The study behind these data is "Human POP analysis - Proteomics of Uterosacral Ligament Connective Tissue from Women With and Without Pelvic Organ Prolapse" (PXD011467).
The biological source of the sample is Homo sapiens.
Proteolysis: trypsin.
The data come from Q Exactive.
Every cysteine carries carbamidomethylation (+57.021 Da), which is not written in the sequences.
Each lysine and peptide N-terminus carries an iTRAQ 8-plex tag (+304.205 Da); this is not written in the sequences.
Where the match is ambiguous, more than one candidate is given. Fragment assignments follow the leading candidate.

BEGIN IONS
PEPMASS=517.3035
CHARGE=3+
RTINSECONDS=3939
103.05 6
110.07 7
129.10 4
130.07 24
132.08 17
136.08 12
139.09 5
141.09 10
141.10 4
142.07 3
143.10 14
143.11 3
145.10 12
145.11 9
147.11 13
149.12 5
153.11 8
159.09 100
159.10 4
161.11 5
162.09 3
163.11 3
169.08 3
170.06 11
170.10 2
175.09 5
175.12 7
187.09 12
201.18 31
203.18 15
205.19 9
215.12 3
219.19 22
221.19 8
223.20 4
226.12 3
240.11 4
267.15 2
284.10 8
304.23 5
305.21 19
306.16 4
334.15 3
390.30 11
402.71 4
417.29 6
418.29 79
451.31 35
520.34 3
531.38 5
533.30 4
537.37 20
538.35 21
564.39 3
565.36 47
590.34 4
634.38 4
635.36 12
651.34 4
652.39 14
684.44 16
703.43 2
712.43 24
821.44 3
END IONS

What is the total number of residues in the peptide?
Residues: 7.

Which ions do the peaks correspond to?
y1 at 451.31, y2 at 538.35, y3 at 652.39, b1 at 418.29, b2 at 565.36, b3 at 712.43, y2-H2O at 520.34, y3-H2O at 634.38, y3-NH3 at 635.36, y4-NH3 at 821.44, a1 at 390.30, a2 at 537.37, a3 at 684.44, int(FW-CO) at 306.16, int(FW) at 334.15, imm. W at 159.09, whole tag at 305.21

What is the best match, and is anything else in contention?
LFFWNSK
Probability correct: 0.98
Other possibilities: -

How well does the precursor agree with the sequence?
The deviation from the calculated m/z of 517.3044 is -1.8 ppm.

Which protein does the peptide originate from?
Cytoplasmic aconitate hydratase (ACO1, P21399), residues 633 to 639.

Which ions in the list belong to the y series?
y1, y2 and y3.

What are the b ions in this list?
b1, b2 and b3.